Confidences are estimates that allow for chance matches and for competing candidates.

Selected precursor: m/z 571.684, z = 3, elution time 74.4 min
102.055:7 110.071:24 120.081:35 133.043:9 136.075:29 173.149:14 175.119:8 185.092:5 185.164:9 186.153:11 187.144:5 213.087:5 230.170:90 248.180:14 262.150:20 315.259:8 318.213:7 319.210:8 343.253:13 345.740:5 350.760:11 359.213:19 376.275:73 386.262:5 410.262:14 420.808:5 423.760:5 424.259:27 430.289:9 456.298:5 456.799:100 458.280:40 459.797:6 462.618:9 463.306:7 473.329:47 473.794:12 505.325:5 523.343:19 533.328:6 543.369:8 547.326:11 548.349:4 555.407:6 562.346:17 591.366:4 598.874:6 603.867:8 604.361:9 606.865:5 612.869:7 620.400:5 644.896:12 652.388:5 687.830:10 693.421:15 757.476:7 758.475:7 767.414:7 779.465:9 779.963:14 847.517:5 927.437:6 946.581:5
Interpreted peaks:
* 376.275 = y1 +K(+229.16)
* 473.329 = y2 +P
* 620.400 = y3 +F
* 847.517 = b3 +(+229.16)-K(+229.16)ME
* 424.259 = b3 2+
* 946.581 = b4 +V
* 473.794 = b4 2+
* 547.326 = b5 2+ +F
* 456.298 = y2-NH3
* 102.055 = E immonium
* 120.081 = F immonium
* 230.170 = whole tag
Best match: (+229.16)-K(+229.16)MEVFFPK(+229.16)
Estimated probability: 0.99
Close rivals: n/a
PTMs: a TMT 6/10/11-plex tag on the N-terminus, a TMT 6/10/11-plex tag on K1 and a TMT 6/10/11-plex tag on K8; Chemical formula: C74[13C]12H136N13[15N]3O17S; Calculated mass: 1712.0304 Da; Matched intensity: 34%; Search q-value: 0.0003; Protein: SERPINA10 protein (SERPINA10, A5PJ69); Position in protein: 340-347; Protein's organism: Bos taurus; Order not fixed by the main ion series: K1-E3

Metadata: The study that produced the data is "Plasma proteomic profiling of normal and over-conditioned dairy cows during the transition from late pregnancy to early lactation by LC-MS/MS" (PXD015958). The specimen is from Bos taurus. The study asks how the plasma proteome of dairy cows changes during the transition from late pregnancy to early lactation, and whether it differs between over-conditioned (high body condition score) and normal cows. Plasma from 5 cows per group at days -49, +7 and +21 relative to calving was measured by TMT 10plex quantitative proteomics, with a pooled internal standard in each plex. The sample: strain: Holstein; material: blood plasma. Digestion was done with trypsin. Spectra were acquired on Q Exactive Plus.